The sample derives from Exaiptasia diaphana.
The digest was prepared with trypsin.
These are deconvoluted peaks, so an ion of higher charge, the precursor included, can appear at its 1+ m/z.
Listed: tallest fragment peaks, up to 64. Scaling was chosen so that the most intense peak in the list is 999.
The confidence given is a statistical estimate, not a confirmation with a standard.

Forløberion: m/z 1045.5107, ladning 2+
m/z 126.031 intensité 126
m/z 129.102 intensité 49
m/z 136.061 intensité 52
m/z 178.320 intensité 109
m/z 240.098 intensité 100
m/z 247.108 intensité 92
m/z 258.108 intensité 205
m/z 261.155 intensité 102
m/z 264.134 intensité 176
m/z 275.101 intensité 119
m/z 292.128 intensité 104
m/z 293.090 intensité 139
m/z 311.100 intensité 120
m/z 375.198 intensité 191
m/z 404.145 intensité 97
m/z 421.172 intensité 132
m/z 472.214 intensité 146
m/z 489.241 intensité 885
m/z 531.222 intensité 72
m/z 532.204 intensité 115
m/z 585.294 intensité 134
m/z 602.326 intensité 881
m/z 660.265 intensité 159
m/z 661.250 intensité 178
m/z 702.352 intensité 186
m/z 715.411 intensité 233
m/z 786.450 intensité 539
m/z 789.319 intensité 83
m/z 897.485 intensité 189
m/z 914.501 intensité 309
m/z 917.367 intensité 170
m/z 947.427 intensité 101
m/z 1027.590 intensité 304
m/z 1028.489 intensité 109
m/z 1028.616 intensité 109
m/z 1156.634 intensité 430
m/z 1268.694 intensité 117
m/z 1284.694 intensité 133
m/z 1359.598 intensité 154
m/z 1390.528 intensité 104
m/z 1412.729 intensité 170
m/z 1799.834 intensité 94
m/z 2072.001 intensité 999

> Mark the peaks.
y2 261.155 | y3 375.198 | y4 489.241 | y5 602.326 | y6 715.411 | y7 786.450 | y8 914.501 | y9 1027.590 | y10 1156.634 | y11 1284.694 | b2 292.128 | b3 421.172 | y1-H2O 129.102 | y4-NH3 472.214 | y5-NH3 585.294 | y8-NH3 897.485 | b2-NH3 275.101 | b3-NH3 404.145 | b4-H2O 531.222 | b4-NH3 532.204 | b5-H2O 660.265 | b5-NH3 661.250 | b7-NH3 917.367 | a2 264.134 | int. EQ-H2O 240.098 | int. EQ 258.108

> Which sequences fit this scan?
{"QYEQEQQELQAIINNNK": 0.99}

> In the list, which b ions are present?
b2 and b3.

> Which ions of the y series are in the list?
y2, y3, y4, y5, y6, y7, y8, y9, y10 and y11.

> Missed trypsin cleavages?
None were missed.

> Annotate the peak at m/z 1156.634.
The identity of the m/z 1156.634 peak is y10: the last 10 residues (ELQAIINNNK), charge 1+.